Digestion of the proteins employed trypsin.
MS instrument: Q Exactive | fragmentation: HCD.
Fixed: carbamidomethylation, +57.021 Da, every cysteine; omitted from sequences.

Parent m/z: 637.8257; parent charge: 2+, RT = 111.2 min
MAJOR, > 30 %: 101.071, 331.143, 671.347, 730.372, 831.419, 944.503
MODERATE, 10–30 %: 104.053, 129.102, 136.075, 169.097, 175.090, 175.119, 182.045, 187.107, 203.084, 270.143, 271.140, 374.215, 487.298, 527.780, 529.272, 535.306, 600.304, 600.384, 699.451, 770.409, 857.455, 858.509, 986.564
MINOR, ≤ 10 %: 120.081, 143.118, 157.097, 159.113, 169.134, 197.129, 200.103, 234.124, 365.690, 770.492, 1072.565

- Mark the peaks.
  175.119: y1 +R, 730.372: y6, 365.690: y6 2+, 831.419: y7 +T, 944.503: y8 +L, 1072.565: y9 +Q, 203.084: b2 +MA, 331.143: b3 +Q, 527.780: y9-H2O 2+, 175.090: a2, 200.103: internal AQ, 101.071: imm(Q), 104.053: imm(M)

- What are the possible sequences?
  MAQLTPEELSR, firm

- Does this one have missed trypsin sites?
  Missed cleavages: none.

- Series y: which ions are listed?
  y1, y6, y7, y8 and y9.

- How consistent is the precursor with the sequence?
  The calculated m/z is 637.8241, so the error is +2.5 ppm.